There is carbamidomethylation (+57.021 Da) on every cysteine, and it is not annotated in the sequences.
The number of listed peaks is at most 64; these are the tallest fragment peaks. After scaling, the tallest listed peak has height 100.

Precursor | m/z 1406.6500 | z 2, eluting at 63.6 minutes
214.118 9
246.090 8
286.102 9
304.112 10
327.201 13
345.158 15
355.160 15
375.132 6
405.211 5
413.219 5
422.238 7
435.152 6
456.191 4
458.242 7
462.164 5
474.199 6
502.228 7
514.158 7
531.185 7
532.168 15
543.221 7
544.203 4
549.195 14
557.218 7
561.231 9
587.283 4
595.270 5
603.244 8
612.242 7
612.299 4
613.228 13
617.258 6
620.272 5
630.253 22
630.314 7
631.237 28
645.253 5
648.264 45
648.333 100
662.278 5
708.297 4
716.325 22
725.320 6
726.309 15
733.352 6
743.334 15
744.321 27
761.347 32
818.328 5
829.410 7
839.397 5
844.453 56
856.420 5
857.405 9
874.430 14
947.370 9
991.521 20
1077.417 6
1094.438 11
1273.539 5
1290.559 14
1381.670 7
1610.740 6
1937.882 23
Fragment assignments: int(NV) = 214.118 | int(MN) = 246.090 | b_3-H2O = 286.102 | b_3 = 304.112 | int(NVL) = 327.201 | int(MNV) = 345.158 | int(PEQ) = 355.160 | int(EMN) = 375.132 | y_3-NH3 = 405.211 | y_3 = 422.238 | b_4 = 435.152 | int(MNVL) = 458.242 | int(SEMN) = 462.164 | int(EMNV) = 474.199 | int(PEQF) = 502.228 | b_5-H2O = 531.185 | b_5-NH3 = 532.168 | b_5 = 549.195 | int(PTEGGD) = 557.218 | a_6 = 620.272 | b_6-H2O = 630.253 | b_6-NH3 = 631.237 | b_6 = 648.264 | y_5 = 648.333 | a_7 = 733.352 | b_7-H2O = 743.334 | b_7-NH3 = 744.321 | b_7 = 761.347 | y_7 = 844.453 | b_8-H2O = 856.420 | b_8-NH3 = 857.405 | b_8 = 874.430 | y_8 = 991.521 | y_11 = 1381.670 | y_14 = 1610.740 | y_17 = 1937.882
Leading candidate: SSEMNVLIPTEGGDFNEFPVPEQFK at M+1
Conf.: 90%
Elemental formula: C126H187N29O42S; Calculated mass: 2810.3109 Da; Bond coverage: 12 of 24; Source protein: Adenylyl cyclase-associated protein 1 (CAP1, Q01518); Residues: 434-458; Residues whose order the peaks leave open: S1-E3, P9-E11, G12-D14, F15-E17, P19-V20, P21-E22, Q23-K25

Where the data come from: Taxonomy: Homo sapiens. Experimental condition: strain: HEK293; material: cells; extract: total proteome; method: SILAC labelling; fraction: 13. Enzyme used for proteolysis: trypsin. Fragmentation by HCD.